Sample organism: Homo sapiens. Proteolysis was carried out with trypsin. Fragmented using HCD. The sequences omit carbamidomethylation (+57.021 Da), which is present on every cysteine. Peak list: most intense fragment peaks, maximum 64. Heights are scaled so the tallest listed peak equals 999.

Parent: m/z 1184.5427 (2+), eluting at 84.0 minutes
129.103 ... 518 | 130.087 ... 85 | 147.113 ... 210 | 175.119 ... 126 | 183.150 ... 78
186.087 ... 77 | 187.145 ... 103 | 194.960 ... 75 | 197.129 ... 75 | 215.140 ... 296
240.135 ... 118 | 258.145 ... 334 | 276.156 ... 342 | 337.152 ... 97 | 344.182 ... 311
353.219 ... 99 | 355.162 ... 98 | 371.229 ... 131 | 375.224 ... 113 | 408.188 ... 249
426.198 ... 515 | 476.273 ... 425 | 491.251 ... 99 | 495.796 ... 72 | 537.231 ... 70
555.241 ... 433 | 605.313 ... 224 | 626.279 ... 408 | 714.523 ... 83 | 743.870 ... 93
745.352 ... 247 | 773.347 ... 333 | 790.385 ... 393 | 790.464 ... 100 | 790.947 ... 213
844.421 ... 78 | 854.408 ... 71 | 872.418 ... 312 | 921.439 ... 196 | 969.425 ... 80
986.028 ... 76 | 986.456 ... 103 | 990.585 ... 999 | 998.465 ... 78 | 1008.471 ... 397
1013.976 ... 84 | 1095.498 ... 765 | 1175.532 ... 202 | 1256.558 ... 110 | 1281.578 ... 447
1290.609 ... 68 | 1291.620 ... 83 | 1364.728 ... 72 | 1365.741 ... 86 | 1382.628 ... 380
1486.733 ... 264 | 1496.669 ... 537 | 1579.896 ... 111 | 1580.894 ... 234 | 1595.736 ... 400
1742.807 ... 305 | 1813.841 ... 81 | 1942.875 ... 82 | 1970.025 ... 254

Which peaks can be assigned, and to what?
m/z 147.113: y1+ +K
m/z 276.156: y2+ +E
m/z 375.224: y3+ +V
m/z 476.273: y4+ +T
m/z 605.313: y5+ +E
m/z 921.439: y8+ +MGQ
m/z 1008.471: y9+ +S
m/z 1095.498: y10+ +S
m/z 1281.578: y11+ +W
m/z 1382.628: y12+ +T
m/z 1496.669: y13+ +N
m/z 1595.736: y14+ +V
m/z 1742.807: y15+ +F
m/z 1813.841: y16+ +A
m/z 1942.875: y17+ +E
m/z 355.162: b3+ +[-17.0265]-QDK
m/z 426.198: b4+ +A
m/z 555.241: b5+ +E
m/z 626.279: b6+ +A
m/z 773.347: b7+ +F
m/z 872.418: b8+ +V
m/z 986.456: b9+ +N
m/z 129.103: y1-H2O+
m/z 130.087: y1-NH3+
m/z 258.145: y2-H2O+
m/z 998.465: y18-H2O++
m/z 337.152: b3-H2O+
m/z 408.188: b4-H2O+
m/z 537.231: b5-H2O+
m/z 854.408: b8-H2O+
m/z 969.425: b9-NH3+
m/z 1256.558: b11-NH3+
m/z 745.352: a7+
m/z 844.421: a8+
m/z 1175.532: prec-H2O++
m/z 186.087: GQ internal

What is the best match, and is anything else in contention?
[-17.0265]-QDKAEAFVNTWSSMGQETVEK [firm]